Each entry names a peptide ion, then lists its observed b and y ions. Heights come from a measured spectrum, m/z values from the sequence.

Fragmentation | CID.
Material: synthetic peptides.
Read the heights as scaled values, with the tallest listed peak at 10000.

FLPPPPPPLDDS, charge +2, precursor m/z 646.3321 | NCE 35
mz 221.08, height 663, label y2
mz 261.16, height 2534, label b2
mz 336.10, height 508, label y3
mz 358.21, height 1552, label b3
mz 449.19, height 153, label y4
mz 455.27, height 9756, label b4
mz 546.24, height 2156, label y5
mz 552.32, height 5752, label b5
mz 649.37, height 106, label b6
mz 740.35, height 5127, label y7
mz 746.42, height 1548, label b7
mz 837.40, height 10000, label y8
mz 843.48, height 226, label b8
mz 934.45, height 3262, label y9
mz 956.56, height 1902, label b9
mz 1031.50, height 4558, label y10
mz 1071.59, height 1421, label b10
mz 1144.59, height 60, label y11
mz 1186.61, height 450, label b11

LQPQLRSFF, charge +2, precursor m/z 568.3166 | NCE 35
mz 166.09, height 128, label y1
mz 242.15, height 3088, label b2
mz 313.15, height 128, label y2
mz 335.19, height 6, label y5++
mz 339.20, height 45, label b3
mz 368.73, height 22, label b6++
mz 399.22, height 17, label y6++
mz 400.19, height 80, label y3
mz 412.24, height 75, label b7++
mz 447.75, height 7529, label y7++
mz 467.26, height 79, label b4
mz 485.78, height 1812, label b8++
mz 511.77, height 150, label y8++
mz 556.29, height 244, label y4
mz 580.35, height 63, label b5
mz 669.37, height 174, label y5
mz 736.45, height 196, label b6
mz 797.43, height 83, label y6
mz 823.48, height 125, label b7
mz 894.48, height 10000, label y7
mz 970.55, height 208, label b8
mz 1022.54, height 4, label y8

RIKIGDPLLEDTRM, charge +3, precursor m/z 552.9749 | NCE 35
mz 256.19, height 99, label b4++
mz 270.19, height 707, label b2
mz 284.70, height 152, label b5++
mz 306.16, height 401, label y2
mz 326.14, height 113, label y5++
mz 342.21, height 7061, label b6++
mz 382.68, height 294, label y6++
mz 390.74, height 603, label b7++
mz 398.29, height 942, label b3
mz 407.21, height 10000, label y3
mz 439.23, height 435, label y7++
mz 447.28, height 7603, label b8++
mz 487.75, height 6733, label y8++
mz 503.82, height 5757, label b9++
mz 511.37, height 861, label b4
mz 522.23, height 2698, label y4
mz 545.27, height 38, label y9++
mz 568.35, height 2610, label b10++
mz 568.39, height 2610, label b5
mz 573.78, height 10, label y10++
mz 625.86, height 9678, label b11++
mz 630.32, height 74, label y11++
mz 651.28, height 7607, label y5
mz 676.38, height 172, label b12++
mz 683.42, height 9326, label b6
mz 694.37, height 167, label y12++
mz 750.91, height 94, label y13++
mz 754.43, height 344, label b13++
mz 764.36, height 7808, label y6
mz 780.47, height 161, label b7
mz 877.44, height 871, label y7
mz 893.56, height 673, label b8
mz 974.50, height 4463, label y8
mz 1006.64, height 111, label b9
mz 1089.52, height 23, label y9
mz 1135.68, height 9, label b10
mz 1146.55, height 23, label y10
mz 1259.63, height 5, label y11
mz 1387.72, height 2, label y12

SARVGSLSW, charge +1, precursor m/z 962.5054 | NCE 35
mz 292.13, height 534, label y2
mz 315.18, height 2080, label b3
mz 405.21, height 72, label y3
mz 414.25, height 613, label b4
mz 471.27, height 911, label b5
mz 492.25, height 94, label y4
mz 549.27, height 375, label y5
mz 558.30, height 1161, label b6
mz 648.34, height 861, label y6
mz 671.38, height 2832, label b7
mz 758.42, height 10000, label b8
mz 804.44, height 2166, label y7
mz 875.47, height 898, label y8